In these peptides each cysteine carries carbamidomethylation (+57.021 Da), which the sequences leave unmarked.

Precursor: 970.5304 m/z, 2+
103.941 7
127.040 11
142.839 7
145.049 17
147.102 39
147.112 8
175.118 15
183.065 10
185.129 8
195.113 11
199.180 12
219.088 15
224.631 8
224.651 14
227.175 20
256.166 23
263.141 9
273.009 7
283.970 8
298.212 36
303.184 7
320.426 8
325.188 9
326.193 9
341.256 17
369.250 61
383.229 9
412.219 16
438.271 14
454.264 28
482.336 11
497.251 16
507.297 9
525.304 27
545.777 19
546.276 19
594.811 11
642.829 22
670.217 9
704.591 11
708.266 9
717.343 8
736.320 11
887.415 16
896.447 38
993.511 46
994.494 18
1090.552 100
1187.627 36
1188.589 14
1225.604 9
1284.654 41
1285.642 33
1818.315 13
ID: IIAAISSPPPPPPTGPGADGK, probability 0.99
PTMs: none | Elemental formula: C88H142N22O27 | Monoisotopic mass: 1939.0415 Da | Explained intensity: 54% | Cleavages seen: 10 of 20 | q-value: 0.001 | Source protein: Uncharacterized protein (CHLRE_03g205697v5, A0A2K3DZT4) | Location: 980-1000 | Neutral mass: 1939.046 Da
Peak annotations: 147.112 [y1]; 185.129 [int(IA)]; 195.113 [int(PP)]; 199.180 [a2]; 227.175 [b2]; 256.166 [int(IAA)]; 298.212 [b3]; 341.256 [a4]; 369.250 [b4]; 482.336 [b5]; 497.251 [y11²⁺]; 545.777 [y12²⁺]; 546.276 [y12²⁺ M+1]; 642.829 [y14²⁺]; 896.447 [y10]; 993.511 [y11]; 1090.552 [y12]; 1187.627 [y13]; 1284.654 [y14]

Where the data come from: Taxon: Chlamydomonas reinhardtii. Sample conditions: strain: 21gr (CC-1690, mt+); genotype: wild type; material: cilia. For digestion, trypsin was used. How were the spectra acquired? On Q Exactive HF, using HCD.